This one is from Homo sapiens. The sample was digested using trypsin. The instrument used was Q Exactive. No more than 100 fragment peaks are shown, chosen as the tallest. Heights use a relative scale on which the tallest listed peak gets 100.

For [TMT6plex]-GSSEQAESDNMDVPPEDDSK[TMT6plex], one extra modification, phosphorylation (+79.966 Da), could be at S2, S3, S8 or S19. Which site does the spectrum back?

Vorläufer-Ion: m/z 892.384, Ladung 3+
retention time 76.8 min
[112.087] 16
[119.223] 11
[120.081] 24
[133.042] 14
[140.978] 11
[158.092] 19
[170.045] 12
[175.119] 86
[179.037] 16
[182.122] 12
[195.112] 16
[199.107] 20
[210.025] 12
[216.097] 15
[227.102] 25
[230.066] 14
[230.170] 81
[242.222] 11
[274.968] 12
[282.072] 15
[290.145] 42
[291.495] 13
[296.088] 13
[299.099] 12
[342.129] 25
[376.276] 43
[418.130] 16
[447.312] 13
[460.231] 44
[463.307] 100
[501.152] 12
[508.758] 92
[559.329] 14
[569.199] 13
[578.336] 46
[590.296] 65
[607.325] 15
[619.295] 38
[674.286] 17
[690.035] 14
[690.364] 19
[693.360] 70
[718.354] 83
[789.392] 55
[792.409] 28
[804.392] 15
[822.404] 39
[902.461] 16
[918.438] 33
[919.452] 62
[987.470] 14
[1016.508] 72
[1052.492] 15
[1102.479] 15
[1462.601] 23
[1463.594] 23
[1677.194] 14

With the modification at S8, the peptide reads [TMT6plex]-GSSEQAES[Phospho]DNMDVPPEDDSK[TMT6plex]. A fit to b4 at 590.296, b5 at 718.354 and b6 at 789.392 is obtained with S8 and not with S3. The assignment to S8 agrees with b4 at 590.296, b5 at 718.354 and b6 at 789.392, while the assignment to S2 does not. y2 at 463.307, y7^2+ at 508.758 and y7 at 1016.508 will fit S8 but will not fit S19.

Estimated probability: 99%
Fragment matches: 195.112 -> int(PP), 199.107 -> int(PE-CO), 227.102 -> int(PE), 230.170 -> intact tag, 342.129 -> int(PED), 376.276 -> y1, 460.231 -> y6^2+, 463.307 -> y2, 508.758 -> y7^2+, 578.336 -> y3, 590.296 -> b4, 690.364 -> a5, 693.360 -> y4, 718.354 -> b5, 789.392 -> b6, 804.392 -> y5-H2O, 822.404 -> y5, 918.438 -> b7, 919.452 -> y6, 1016.508 -> y7, 1102.479 -> b9-H3PO4, 1462.601 -> b12-H3PO4, 1463.594 -> b12-H3PO4 M+1